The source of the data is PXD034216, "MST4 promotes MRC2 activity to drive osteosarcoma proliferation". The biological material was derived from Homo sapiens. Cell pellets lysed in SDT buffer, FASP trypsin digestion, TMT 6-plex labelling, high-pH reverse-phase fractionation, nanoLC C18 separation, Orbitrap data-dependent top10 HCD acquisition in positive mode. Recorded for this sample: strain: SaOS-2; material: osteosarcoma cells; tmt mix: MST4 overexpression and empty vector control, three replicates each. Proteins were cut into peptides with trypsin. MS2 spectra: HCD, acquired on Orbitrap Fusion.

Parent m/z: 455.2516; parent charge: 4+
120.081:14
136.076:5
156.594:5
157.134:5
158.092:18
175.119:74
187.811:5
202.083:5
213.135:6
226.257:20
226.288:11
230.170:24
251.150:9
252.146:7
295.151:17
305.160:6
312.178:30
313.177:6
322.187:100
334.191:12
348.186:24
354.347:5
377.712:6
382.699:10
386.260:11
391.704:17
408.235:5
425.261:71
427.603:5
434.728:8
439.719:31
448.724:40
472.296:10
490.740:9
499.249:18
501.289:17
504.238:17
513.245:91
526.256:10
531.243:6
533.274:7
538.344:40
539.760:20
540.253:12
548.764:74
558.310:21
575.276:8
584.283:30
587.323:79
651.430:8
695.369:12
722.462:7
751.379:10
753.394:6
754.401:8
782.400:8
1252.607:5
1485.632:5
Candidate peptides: {"[TMT6plex]-VGN[Deamidated]GHSNEAALILHR": "almost certain"}
Elemental formula: C75[13C]4H129N24[15N]O24
Error: +1.4 ppm
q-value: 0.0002
Protein: Alpha-mannosidase 2 (MAN2A1, Q16706)
Residues: 1058-1072
Order taken from the database: V1-G2
Peak annotations: 156.594 y2++, 158.092 y1-NH3, 175.119 y1, 202.083 int. SN, 213.135 y3++, 230.170 tag ion, 251.150 int. LH, 295.151 y2-NH3, 312.178 y2, 348.186 b5++, 382.699 b6-H2O++, 386.260 b2, 391.704 b6++, 408.235 y3-NH3, 425.261 y3, 439.719 b7-H2O++, 448.724 b7++, 501.289 b3, 504.238 b8-H2O++, 513.245 b8++, 538.344 y4, 539.760 b9-H2O++, 540.253 b9-NH3++, 548.764 b9++, 558.310 b4, 575.276 b10-H2O++, 584.283 b10++, 651.430 y5, 695.369 b5, 722.462 y6, 754.401 a6, 782.400 b6